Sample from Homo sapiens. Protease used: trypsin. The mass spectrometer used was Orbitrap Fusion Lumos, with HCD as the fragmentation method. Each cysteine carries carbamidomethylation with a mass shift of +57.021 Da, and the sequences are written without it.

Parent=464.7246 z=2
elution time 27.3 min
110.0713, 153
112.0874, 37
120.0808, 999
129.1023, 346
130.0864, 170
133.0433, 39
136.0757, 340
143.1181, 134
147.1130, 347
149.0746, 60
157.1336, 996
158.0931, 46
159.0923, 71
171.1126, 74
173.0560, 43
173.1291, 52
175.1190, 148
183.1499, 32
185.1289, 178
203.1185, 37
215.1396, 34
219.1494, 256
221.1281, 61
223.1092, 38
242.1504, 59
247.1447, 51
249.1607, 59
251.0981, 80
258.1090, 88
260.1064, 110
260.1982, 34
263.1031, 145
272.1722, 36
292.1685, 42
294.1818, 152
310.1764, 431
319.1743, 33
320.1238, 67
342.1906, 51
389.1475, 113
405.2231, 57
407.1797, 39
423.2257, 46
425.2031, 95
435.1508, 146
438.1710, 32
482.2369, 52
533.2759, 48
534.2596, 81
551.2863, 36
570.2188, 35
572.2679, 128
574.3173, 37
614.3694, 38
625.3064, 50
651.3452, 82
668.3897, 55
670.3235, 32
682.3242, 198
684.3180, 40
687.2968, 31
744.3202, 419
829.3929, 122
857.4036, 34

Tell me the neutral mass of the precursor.
The value is 927.435 Da, the product of (m/z − 1.00728) and 2.

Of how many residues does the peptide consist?
Residue count: 8.

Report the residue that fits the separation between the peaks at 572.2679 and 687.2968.
The distance between the peaks is 115.0289, which fits the residue mass of aspartate (D), 115.0269.

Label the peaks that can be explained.
* 147.1130 = y1 +K
* 310.1764 = y2 +Y
* 425.2031 = y3 +D
* 572.2679 = y4 +F
* 687.2968 = y5 +D
* 744.3202 = y6 +G
* 857.4036 = y7 +L
* 185.1289 = b2 +AL
* 242.1504 = b3 +G
* 129.1023 = y1-H2O
* 130.0864 = y1-NH3
* 157.1336 = a2
* 143.1181 = internal-LG-CO
* 171.1126 = internal-LG
* 173.0560 = internal-GD
* 263.1031 = internal-DF
* 320.1238 = internal-GDF
* 435.1508 = internal-GDFD
* 120.0808 = imm. F
* 136.0757 = imm. Y

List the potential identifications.
ALGDFDYK
Match confidence: very high
Competing matches: none close

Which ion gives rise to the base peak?
Peak at m/z 120.0808, assigned imm. F: the immonium ion of phenylalanine.